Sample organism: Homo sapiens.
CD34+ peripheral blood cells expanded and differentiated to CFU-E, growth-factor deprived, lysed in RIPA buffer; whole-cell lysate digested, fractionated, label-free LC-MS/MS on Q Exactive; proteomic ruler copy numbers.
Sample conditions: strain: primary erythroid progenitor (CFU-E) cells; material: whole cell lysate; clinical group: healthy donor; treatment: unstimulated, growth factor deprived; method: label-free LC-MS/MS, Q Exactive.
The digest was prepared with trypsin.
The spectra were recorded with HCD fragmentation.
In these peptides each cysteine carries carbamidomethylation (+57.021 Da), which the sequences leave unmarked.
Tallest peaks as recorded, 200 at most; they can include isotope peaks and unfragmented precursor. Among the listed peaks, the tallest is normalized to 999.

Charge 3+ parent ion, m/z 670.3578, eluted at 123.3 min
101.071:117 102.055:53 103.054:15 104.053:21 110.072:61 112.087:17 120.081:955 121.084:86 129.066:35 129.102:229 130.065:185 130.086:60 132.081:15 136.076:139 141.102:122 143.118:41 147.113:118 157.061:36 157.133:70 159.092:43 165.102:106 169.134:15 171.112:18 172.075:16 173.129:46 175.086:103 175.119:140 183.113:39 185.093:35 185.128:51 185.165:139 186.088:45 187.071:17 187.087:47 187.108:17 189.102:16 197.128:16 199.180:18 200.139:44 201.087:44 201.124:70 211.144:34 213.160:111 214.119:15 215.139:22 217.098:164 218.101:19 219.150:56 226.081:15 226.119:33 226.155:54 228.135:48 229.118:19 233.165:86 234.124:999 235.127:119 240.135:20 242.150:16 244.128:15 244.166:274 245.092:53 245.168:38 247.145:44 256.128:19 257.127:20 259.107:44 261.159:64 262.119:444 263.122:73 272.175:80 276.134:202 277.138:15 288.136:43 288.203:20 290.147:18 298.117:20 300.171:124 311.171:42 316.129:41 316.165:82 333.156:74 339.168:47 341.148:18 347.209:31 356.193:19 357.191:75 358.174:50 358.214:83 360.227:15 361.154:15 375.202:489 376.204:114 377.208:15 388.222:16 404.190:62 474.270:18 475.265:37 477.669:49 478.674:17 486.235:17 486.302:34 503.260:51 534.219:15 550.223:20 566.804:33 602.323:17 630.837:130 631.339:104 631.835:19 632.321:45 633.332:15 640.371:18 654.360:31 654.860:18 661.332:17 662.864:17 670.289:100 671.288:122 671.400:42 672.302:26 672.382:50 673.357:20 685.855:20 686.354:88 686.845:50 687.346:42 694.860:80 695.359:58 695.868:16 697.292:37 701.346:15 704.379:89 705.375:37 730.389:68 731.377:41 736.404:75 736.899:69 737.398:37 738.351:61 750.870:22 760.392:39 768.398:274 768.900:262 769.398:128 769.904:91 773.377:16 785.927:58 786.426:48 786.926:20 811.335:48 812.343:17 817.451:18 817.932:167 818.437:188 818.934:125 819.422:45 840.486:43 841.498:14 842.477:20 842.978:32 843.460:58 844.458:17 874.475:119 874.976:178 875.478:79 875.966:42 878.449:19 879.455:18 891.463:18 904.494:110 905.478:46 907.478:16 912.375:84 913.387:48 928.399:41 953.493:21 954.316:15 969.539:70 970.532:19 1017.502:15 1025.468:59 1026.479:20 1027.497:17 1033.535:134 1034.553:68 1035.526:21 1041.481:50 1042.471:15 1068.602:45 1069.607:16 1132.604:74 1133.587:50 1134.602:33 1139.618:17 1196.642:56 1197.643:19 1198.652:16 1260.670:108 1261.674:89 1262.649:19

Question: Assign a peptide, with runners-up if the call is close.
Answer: NFLVFQGAVESIAM(+15.99)KNPK
Conf.: 0.99

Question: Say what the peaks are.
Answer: [(101.071, "imm(Q)"), (102.055, "imm(E)"), (104.053, "imm(M)"), (120.081, "imm(F)"), (121.084, "imm(F) 13C"), (129.066, "internal-GA"), (129.102, "y1-H2O"), (130.086, "y1-NH3"), (143.118, "internal-AV-CO"), (147.113, "y1"), (157.133, "internal-IA-CO"), (171.112, "internal-AV"), (173.129, "internal-SI-CO"), (183.113, "internal-SI-H2O"), (185.128, "internal-IA"), (185.165, "internal-LV-CO"), (186.088, "internal-QG"), (201.124, "internal-SI"), (213.160, "internal-LV"), (219.150, "internal-VF-CO"), (226.155, "y2-H2O"), (228.135, "internal-GAV"), (229.118, "internal-VE"), (233.165, "internal-FL-CO"), (234.124, "a2"), (235.127, "a2 13C"), (244.166, "y2"), (245.092, "b2-NH3"), (245.168, "y2 13C"), (247.145, "internal-VF"), (257.127, "internal-QGA"), (261.159, "internal-FL"), (262.119, "b2"), (263.122, "b2 13C"), (276.134, "internal-FQ"), (277.138, "internal-FQ 13C"), (333.156, "internal-FQG"), (347.209, "a3"), (356.193, "internal-QGAV"), (357.191, "b3-H2O"), (358.174, "b3-NH3"), (360.227, "internal-FLV"), (375.202, "b3"), (376.204, "b3 13C"), (377.208, "b3 13C2"), (404.190, "internal-FQGA"), (474.270, "b4"), (486.302, "y4"), (566.804, "y10^2"), (602.323, "y11^2"), (630.837, "y12^2"), (631.339, "y12^2 13C"), (662.864, "y13-CH4SO^2"), (685.855, "y13-H2O^2"), (686.354, "y13-NH3^2"), (694.860, "y13^2"), (695.359, "y13^2 13C"), (704.379, "y6"), (736.404, "y14-CH4SO^2"), (736.899, "y14-CH4SO^2 13C"), (737.398, "y14-CH4SO^2 13C2"), (768.398, "y14^2"), (768.900, "y14^2 13C"), (769.398, "y14^2 13C2"), (769.904, "y14^2 13C3"), (817.932, "y15^2"), (818.437, "y15^2 13C"), (818.934, "y15^2 13C2"), (842.477, "y16-CH4SO^2"), (842.978, "y16-CH4SO^2 13C"), (874.475, "y16^2"), (874.976, "y16^2 13C"), (875.478, "y16^2 13C2"), (904.494, "y8"), (969.539, "y9-CH4SO"), (1033.535, "y9"), (1068.602, "y10-CH4SO"), (1069.607, "y10-CH4SO 13C"), (1132.604, "y10"), (1260.670, "y12"), (1261.674, "y12 13C")]

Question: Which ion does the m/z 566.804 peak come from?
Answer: At m/z 566.804 the ion is y10^2, which denotes the last 10 residues (VESIAMKNPK), charge 2+.